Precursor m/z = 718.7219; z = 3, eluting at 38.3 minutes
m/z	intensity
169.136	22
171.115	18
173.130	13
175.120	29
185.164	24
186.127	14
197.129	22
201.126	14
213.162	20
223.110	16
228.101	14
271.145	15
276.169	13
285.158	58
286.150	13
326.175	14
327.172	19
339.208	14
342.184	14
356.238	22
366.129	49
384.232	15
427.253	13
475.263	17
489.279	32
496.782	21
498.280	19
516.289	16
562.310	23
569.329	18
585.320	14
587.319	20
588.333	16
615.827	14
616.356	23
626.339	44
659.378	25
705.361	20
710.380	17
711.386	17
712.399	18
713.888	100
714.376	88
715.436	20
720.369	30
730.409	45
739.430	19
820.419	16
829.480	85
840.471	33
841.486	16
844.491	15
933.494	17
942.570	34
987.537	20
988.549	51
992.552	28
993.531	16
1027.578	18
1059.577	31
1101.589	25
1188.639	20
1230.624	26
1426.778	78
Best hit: IGNVASSVPVENFTIHGGLSR
Chance of being right: 99%
Molecular formula: C94H152N28O30
Monoisotopic mass: 2153.1229 Da
Precursor mass error: +9.7 ppm
Bond coverage: 12 of 20
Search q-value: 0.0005
Organism: Homo sapiens
Observed mass: 2153.144 Da
Explained peaks:
171.115	b_2
175.120	y_1
285.158	b_3
326.175	int(PVE)
384.232	b_4
489.279	y_5
615.827	y_11²⁺
626.339	y_6
705.361	y_13-NH3²⁺
710.380	b_8-H2O
711.386	b_8-NH3
713.888	y_13²⁺
739.430	y_7
840.471	y_8
987.537	y_9
1101.589	y_10
1230.624	y_11
1426.778	y_13

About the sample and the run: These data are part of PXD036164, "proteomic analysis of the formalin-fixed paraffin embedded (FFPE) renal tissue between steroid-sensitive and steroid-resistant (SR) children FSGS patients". The biological material was derived from Homo sapiens. Enzyme: trypsin. The instrument in this experiment was Q Exactive HF; ions were fragmented by HCD.